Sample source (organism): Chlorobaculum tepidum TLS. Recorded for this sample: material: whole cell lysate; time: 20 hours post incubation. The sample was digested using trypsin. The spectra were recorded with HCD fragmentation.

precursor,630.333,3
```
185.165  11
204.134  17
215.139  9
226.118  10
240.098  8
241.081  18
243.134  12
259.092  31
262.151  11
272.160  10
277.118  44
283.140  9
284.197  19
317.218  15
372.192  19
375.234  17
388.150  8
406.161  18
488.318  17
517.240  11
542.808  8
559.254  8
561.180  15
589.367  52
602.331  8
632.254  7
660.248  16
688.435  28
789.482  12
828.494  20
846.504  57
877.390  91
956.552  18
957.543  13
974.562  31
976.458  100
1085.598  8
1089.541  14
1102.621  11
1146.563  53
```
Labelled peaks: y2+ = 262.15; b3+ = 272.16; y3+ = 375.23; y4+ = 488.32; y10-H2O++ = 542.81; y5+ = 589.37; y6+ = 688.44; y7+ = 789.48; y8-H2O+ = 828.49; y8+ = 846.50; y9-H2O+ = 956.55; y9-NH3+ = 957.54; y9+ = 974.56; y10-NH3+ = 1085.60; y10+ = 1102.62
Leading candidate: SALEESGLQQGTVTLLSR, probability 90%
Monoisotopic mass: 1887.9902 Da; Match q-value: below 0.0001; Species: Chlorobaculum tepidum; Residues whose order the peaks leave open: S1-L3, E4-L8, S17-R18